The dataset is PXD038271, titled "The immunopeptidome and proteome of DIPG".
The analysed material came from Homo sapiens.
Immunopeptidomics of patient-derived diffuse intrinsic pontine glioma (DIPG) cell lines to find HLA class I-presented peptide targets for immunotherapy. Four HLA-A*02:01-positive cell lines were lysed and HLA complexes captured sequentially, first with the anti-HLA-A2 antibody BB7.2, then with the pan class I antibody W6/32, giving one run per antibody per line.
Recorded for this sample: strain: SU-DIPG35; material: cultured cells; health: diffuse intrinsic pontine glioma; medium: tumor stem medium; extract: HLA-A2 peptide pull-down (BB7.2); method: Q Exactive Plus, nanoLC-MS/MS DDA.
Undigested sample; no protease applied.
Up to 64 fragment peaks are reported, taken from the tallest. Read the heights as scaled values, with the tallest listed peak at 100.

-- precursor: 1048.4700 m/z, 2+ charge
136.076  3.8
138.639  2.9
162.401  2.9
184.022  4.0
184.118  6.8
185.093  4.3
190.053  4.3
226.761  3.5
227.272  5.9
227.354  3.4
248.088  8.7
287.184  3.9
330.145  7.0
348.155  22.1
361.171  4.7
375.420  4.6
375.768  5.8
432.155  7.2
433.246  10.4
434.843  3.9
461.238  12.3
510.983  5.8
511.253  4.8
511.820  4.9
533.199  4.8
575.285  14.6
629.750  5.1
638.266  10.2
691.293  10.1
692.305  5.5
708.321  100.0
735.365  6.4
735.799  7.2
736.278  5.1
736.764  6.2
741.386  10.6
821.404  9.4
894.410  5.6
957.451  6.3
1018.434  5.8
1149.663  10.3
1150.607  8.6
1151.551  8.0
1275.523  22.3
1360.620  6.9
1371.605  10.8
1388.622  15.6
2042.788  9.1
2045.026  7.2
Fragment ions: 248.088: y2, 361.171: y3, 708.321: y6, 821.404: y7, 190.053: b1, 432.155: b3, 533.199: b4, 1018.434: b8, 1275.523: b10, 638.266: b10²⁺, 1388.622: b11, 691.293: y6-NH3, 629.750: b10-NH3²⁺, 1360.620: a11, 185.093: int. PS, 330.145: int. PSY-H2O, 348.155: int. PSY, 461.238: int. IPSY, 575.285: int. PSYLN, 136.076: imm(Y)
Candidate peptides:
* [+42.0106]-M[+15.9949]NQTDKNQQEIPSYLND	firm
Chemical formula: C86H134N24O35S
Theoretical neutral mass: 2094.9164 Da
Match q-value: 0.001
Source protein: Transmembrane protein 263 (TMEM263, Q8WUH6)
Residues: 1-17
Organism: Homo sapiens
Precursor neutral mass: 2094.925 Da
Order taken from the database: N2-Q3, D5-Q8, Q9-E10, P12-Y14, N16-D17